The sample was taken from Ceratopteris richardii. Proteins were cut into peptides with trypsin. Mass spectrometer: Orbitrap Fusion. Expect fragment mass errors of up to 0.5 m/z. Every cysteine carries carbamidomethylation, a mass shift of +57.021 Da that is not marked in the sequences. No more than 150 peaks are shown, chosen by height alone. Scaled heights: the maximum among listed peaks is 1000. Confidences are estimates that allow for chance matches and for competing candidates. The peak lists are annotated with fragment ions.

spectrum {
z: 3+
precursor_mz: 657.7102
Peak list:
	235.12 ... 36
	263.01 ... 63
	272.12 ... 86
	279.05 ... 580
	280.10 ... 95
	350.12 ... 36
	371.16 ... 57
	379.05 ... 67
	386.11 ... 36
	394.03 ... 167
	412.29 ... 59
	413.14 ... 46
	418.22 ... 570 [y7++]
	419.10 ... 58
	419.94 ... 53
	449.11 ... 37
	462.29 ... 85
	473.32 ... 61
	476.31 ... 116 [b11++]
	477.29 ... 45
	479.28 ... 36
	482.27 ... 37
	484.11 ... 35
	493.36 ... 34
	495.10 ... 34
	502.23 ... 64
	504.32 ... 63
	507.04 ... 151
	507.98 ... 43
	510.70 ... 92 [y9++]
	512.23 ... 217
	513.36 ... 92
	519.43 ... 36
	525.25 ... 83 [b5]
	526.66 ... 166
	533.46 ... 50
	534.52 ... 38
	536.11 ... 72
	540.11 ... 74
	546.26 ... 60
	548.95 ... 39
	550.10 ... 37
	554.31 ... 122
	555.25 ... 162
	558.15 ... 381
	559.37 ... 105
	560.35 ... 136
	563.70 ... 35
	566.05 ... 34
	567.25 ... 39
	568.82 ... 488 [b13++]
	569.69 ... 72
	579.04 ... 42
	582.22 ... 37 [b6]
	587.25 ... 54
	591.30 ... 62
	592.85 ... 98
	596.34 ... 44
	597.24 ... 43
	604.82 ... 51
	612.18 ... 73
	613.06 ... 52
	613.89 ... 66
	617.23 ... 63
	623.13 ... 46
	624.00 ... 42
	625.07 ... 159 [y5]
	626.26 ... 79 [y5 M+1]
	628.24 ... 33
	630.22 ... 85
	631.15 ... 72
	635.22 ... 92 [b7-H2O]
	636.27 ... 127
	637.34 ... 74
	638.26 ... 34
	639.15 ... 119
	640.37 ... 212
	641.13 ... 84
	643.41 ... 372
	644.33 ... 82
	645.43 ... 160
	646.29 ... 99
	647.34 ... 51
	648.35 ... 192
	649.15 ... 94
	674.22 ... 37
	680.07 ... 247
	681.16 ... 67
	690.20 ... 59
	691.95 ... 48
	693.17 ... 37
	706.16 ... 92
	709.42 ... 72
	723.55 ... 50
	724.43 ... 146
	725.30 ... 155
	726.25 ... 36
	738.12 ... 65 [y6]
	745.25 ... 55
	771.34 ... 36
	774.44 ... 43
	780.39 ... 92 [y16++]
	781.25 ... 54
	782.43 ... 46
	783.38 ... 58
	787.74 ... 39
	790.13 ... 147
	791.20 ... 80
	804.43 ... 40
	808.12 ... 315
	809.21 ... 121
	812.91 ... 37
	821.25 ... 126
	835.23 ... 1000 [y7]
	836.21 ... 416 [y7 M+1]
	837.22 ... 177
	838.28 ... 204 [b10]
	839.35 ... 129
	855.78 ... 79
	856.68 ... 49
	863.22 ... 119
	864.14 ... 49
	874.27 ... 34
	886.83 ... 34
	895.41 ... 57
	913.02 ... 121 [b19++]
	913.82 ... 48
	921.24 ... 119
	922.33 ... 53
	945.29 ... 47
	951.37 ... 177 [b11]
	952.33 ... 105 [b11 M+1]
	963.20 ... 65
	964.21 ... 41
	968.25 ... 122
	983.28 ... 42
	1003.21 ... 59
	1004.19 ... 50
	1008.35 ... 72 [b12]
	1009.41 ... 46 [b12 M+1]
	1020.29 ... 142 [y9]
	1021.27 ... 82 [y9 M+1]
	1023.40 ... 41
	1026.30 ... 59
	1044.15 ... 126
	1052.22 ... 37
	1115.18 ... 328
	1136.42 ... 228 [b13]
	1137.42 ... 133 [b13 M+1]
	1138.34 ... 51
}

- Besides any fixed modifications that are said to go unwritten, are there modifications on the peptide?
  Yes. Modification list: oxidation on M17 and oxidation on M19.

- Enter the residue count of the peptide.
  Residue count: 20.

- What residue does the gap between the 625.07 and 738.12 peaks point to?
  Gap: 113.05 | Match: leucine or isoleucine (L/I) | Residue mass: 113.08

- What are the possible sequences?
  KVAILGAAGGIGQPLAM[+15.9949]LM[+15.9949]K - confident, 99%